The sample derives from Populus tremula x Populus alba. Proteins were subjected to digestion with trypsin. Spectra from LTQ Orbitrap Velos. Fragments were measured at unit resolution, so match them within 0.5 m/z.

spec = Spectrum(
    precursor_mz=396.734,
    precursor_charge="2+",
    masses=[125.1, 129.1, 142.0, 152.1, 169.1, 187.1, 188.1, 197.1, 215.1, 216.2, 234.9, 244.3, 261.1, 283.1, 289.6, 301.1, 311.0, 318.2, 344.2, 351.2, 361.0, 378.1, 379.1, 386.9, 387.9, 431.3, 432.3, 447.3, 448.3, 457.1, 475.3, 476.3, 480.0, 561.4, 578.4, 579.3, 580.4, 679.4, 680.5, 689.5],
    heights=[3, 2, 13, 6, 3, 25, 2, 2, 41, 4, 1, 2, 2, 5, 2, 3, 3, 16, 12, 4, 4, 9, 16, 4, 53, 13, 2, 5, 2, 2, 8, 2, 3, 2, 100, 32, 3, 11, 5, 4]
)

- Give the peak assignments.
  129.1 (y1-H2O+), 187.1 (a2+), 215.1 (b2+), 261.1 (y2+), 301.1 (y3-NH3+), 318.2 (y3+), 344.2 (b3-H2O+), 387.9 (precursor-H2O++), 431.3 (y4+), 432.3 (y4+ 13C), 447.3 (a4+), 475.3 (b4+), 476.3 (b4+ 13C), 578.4 (y5+), 579.3 (y5+ 13C), 679.4 (y6+), 680.5 (y6+ 13C)

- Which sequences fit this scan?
  1. LTFLGNK 0.98

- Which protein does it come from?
  Endoglucanase (GH9B2, B9H4V5, Populus trichocarpa), residues 316 to 322 (other genes whose proteins hold it: 1).

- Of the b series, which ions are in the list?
  b2 and b4.

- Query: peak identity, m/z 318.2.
  The signal at m/z 318.2 corresponds to y3+, namely the last 3 residues (GNK), charge 1+.